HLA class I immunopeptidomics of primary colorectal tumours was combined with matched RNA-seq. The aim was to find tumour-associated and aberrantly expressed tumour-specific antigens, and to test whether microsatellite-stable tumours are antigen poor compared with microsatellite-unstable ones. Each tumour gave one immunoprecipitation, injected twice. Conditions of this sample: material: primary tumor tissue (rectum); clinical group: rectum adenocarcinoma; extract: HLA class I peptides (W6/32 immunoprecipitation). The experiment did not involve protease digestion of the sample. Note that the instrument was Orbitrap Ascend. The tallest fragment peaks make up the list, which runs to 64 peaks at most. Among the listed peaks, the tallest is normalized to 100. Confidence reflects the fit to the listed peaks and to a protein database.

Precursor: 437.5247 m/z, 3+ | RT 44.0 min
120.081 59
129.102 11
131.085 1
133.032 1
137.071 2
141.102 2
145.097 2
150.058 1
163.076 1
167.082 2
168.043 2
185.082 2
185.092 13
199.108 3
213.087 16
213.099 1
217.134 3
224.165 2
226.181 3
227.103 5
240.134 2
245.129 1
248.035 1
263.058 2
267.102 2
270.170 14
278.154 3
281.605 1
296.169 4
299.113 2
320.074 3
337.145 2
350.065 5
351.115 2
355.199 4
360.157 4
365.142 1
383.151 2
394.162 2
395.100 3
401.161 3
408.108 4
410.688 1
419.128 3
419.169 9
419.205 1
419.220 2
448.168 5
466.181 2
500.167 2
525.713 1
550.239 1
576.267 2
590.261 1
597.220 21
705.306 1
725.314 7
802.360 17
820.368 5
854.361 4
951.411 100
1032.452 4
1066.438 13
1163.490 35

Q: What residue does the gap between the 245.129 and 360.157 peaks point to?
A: Peak-to-peak difference 115.028; matches aspartate (D), residue mass 115.027.

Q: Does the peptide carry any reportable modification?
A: Yes, oxidation on M10.

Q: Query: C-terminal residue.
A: C, cysteine.

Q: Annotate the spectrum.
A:
y4: 500.17
y5: 597.22
y5²⁺: 299.11
y6: 725.31
y7: 854.36
y8: 951.41
y9: 1066.44
y10: 1163.49
b2: 245.13
b3: 360.16
y7-NH3²⁺: 419.17
a2: 217.13
PD-CO internal: 185.09
PE-CO internal: 199.11
PD internal: 213.09
PE internal: 227.10
PEK internal: 355.20
Imm-F: 120.08

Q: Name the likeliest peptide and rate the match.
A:
  FPDPEKPCKM(ox)C | very strong, 99%

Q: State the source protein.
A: ATPase GET3 (GET3, O43681), residues 282 to 292.

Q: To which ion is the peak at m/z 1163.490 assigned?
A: m/z 1163.490 is due to y10, that is, the last 10 residues (PDPEKPCKMC), charge 1+.

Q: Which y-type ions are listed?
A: y4, y5, y6, y7, y8, y9 and y10.

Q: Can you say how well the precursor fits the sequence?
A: Using the theoretical m/z of 437.5241, one obtains an error of +1.3 ppm.